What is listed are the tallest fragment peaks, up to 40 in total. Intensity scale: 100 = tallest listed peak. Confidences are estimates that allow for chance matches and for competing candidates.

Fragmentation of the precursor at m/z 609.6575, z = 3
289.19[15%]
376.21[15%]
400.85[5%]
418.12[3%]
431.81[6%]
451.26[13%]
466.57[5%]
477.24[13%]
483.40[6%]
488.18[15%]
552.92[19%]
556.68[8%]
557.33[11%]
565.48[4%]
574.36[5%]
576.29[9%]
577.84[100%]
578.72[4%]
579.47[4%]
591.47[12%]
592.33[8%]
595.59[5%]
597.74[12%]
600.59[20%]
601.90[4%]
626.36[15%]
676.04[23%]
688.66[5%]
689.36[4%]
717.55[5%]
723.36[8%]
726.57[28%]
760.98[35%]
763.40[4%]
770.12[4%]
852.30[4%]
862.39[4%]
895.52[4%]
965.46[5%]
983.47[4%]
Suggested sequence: (+304.21)-SNQEVLEFVTSGGR 0.99
Formula: C72[13C]7H128N20[15N]2O27; Mass error: +0.7 ppm; Explained intensity: 51%; Bonds covered: 9 of 13; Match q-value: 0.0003; Observed mass: 1825.951 Da; Order not fixed by the main ion series: S1-Q3, G12-R14
Labelled peaks: y(3) (289.19); y(4) (376.21); y(5) (477.24); y(9)^2+ (483.40); b(2)-18 or b(6)^2+ (488.18); b(7)^2+ (552.92); y(6) (576.29); y(11)^2+ (597.74); b(8)^2+ (626.36); b(9)^2+ (676.04); b(10)-18^2+ (717.55); y(7) (723.36); b(10)^2+ (726.57); b(11)-18^2+ (760.98); b(4) (763.40); b(11)^2+ (770.12); y(8) (852.30); b(5) (862.39); y(9) (965.46)

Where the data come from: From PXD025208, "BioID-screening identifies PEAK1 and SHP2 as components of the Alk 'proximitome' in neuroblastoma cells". Taxonomy: Homo sapiens. The sample: strain: neuroblastoma cell line expressing inducible ALK-BirA*; material: cells; extract: streptavidin pull-down of biotinylated proteins. Enzyme used for proteolysis: trypsin. Tandem mass spectra were obtained on Orbitrap Fusion Lumos by means of CID fragmentation. MS2 resolution: low (0.5 m/z tolerance).